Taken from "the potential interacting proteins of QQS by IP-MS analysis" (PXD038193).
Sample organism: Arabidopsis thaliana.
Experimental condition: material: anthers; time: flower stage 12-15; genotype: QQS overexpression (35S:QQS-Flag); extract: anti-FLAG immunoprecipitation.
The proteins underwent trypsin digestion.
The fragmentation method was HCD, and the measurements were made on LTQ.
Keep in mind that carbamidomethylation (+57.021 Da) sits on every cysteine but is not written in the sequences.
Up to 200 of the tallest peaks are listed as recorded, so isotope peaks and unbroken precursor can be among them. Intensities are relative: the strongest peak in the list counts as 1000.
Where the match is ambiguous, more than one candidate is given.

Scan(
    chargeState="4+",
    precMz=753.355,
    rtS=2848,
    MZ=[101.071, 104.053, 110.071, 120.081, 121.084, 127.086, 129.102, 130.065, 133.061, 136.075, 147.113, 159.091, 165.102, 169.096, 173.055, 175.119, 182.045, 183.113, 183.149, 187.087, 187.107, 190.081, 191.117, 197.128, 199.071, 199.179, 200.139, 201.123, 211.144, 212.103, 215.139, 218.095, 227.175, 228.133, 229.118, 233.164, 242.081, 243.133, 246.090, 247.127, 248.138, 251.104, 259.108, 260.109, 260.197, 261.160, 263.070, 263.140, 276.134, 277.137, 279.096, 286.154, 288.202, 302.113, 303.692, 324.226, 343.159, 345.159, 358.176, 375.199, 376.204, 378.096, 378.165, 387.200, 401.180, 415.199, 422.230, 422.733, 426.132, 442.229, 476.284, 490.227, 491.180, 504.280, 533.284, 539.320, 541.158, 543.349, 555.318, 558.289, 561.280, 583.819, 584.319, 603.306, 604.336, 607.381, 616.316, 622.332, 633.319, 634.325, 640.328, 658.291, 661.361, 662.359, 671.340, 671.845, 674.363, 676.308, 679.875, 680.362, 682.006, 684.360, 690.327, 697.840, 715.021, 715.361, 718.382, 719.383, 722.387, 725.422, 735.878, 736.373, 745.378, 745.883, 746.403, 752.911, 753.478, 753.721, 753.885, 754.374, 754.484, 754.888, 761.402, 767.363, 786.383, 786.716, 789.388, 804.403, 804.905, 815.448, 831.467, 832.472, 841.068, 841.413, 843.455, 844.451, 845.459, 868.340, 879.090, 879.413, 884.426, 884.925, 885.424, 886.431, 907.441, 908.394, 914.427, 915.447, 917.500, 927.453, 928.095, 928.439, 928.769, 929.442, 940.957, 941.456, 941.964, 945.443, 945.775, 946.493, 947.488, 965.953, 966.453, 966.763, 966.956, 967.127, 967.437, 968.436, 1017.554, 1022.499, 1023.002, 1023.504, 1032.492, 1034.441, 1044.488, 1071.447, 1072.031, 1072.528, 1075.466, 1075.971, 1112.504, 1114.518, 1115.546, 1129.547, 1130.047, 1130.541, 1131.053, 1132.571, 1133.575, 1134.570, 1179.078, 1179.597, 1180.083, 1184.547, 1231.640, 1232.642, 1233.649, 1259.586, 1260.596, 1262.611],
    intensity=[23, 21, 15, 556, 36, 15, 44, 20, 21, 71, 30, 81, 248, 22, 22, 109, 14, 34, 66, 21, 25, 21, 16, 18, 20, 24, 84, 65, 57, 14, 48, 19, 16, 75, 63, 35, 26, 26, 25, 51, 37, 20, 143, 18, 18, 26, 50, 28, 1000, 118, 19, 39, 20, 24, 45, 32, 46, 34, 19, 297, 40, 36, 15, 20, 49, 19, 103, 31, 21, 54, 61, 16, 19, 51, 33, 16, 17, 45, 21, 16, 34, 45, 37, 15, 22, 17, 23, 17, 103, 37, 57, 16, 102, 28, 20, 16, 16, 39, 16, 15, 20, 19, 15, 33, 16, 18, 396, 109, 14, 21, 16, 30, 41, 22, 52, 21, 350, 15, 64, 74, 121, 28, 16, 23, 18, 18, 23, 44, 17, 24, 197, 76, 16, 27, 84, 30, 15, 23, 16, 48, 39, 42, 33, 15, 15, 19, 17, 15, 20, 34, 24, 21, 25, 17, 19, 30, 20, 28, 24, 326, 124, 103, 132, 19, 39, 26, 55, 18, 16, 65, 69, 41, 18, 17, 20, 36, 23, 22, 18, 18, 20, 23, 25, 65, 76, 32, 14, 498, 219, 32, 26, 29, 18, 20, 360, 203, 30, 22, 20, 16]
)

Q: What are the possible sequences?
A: LDM[Oxidation]DYVDVLYCHRPDASTPIEETVR (high)

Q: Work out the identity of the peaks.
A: [(175.119, "y1"), (504.280, "y4"), (633.319, "y5"), (746.403, "y6"), (843.455, "y7"), (422.230, "y7^2"), (735.878, "y13^2"), (804.403, "y14^2"), (884.426, "y15^2"), (965.953, "y16^2"), (1022.499, "y17^2"), (682.006, "y17^3"), (1072.031, "y18^2"), (715.021, "y18^3"), (1129.547, "y19^2"), (1179.078, "y20^2"), (786.383, "y20^3"), (879.090, "y22^3"), (928.095, "y23^3"), (229.118, "b2"), (491.180, "b4"), (868.340, "b7"), (1075.466, "b18-H2O^2"), (201.123, "a2"), (104.053, "Imm-M"), (110.071, "Imm-H"), (136.075, "Imm-Y"), (422.733, "y7^2 M+1"), (634.325, "y5 M+1"), (715.361, "y18^3 M+1"), (786.716, "y20^3 M+1"), (804.905, "y14^2 M+1"), (884.925, "y15^2 M+1"), (885.424, "y15^2 M+2"), (966.453, "y16^2 M+1"), (966.956, "y16^2 M+2"), (1023.002, "y17^2 M+1"), (1023.504, "y17^2 M+2"), (1072.528, "y18^2 M+1"), (1075.971, "b18-H2O^2 M+1"), (1130.047, "y19^2 M+1"), (1130.541, "y19^2 M+2")]

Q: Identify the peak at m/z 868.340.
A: What appears at m/z 868.340 is b7, namely the first 7 residues (LDMDYVD), charge 1+.

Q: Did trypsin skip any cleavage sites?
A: It has none.